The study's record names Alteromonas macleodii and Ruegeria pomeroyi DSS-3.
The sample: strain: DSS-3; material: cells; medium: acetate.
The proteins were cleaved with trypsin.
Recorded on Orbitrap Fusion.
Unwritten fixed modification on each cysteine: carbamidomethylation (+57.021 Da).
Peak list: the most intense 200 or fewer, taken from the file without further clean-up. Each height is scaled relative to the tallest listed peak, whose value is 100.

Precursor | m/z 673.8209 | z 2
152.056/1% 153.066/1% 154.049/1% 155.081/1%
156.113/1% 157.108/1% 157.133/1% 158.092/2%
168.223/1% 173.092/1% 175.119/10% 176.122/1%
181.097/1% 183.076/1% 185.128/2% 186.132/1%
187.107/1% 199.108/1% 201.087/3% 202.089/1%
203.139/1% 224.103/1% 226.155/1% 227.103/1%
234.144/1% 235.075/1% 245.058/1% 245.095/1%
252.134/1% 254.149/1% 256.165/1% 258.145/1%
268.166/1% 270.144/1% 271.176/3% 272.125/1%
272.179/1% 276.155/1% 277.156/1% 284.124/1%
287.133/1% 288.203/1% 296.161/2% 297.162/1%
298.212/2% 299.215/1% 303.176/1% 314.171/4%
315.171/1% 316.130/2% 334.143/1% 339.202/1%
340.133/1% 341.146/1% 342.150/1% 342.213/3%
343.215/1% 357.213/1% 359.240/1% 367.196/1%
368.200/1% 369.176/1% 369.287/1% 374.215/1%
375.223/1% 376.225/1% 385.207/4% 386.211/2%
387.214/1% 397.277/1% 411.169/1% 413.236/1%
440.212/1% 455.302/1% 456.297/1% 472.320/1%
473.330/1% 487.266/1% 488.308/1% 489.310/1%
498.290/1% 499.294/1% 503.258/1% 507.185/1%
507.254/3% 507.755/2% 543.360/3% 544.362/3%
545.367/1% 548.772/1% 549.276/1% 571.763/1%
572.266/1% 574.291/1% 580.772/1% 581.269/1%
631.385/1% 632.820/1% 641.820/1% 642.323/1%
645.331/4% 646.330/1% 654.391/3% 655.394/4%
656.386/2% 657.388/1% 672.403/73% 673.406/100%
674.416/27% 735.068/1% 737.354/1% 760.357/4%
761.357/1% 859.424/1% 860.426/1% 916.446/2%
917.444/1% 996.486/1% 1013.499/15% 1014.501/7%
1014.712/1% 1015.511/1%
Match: VSM[Oxidation]PGVDAAEAQR (99%)
Formula: C54H91N17O21S; Calculated monoisotopic mass: 1345.6296 Da; Precursor mass error: -1.8 ppm; Matched intensity: 22%; Backbone bonds with an ion: 11 of 12; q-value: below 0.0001; From protein: Organic hydroperoxide resistance protein (ohr, Q5LX35); Protein's organism: Ruegeria pomeroyi; Order not fixed by the main ion series: V1-S2
Ion assignments:
| m/z | ion |
|---|---|
| 155.081 | int. PG |
| 157.108 | y1-H2O |
| 158.092 | y1-NH3 |
| 173.092 | int. AE-CO |
| 175.119 | y1 |
| 176.122 | y1 13C |
| 183.076 | int. AE-H2O |
| 187.107 | b2 |
| 201.087 | int. AE |
| 202.089 | int. AE 13C |
| 235.075 | int. SM[Oxidation] |
| 245.095 | int. M[Oxidation]P |
| 254.149 | int. PGV |
| 270.144 | b3-CH4SO |
| 272.125 | int. GVD |
| 303.176 | y2 |
| 316.130 | b3-H2O |
| 334.143 | b3 |
| 367.196 | b4-CH4SO |
| 368.200 | b4-CH4SO 13C |
| 369.176 | int. PGVD |
| 374.215 | y3 |
| 440.212 | int. PGVDA |
| 503.258 | y4 |
| 507.254 | y10++ |
| 507.755 | y10++ 13C |
| 548.772 | y11-CH4SO++ |
| 549.276 | y11-CH4SO++ 13C |
| 571.763 | y11-H2O++ |
| 572.266 | y11-H2O++ 13C |
| 574.291 | y5 |
| 580.772 | y11++ |
| 641.820 | prec-CH4SO++ |
| 642.323 | prec-CH4SO++ 13C |
| 645.331 | y6 |
| 646.330 | y6 13C |
| 760.357 | y7 |
| 761.357 | y7 13C |
| 859.424 | y8 |
| 860.426 | y8 13C |
| 916.446 | y9 |
| 917.444 | y9 13C |
| 1013.499 | y10 |
| 1014.501 | y10 13C |
| 1015.511 | y10 13C2 |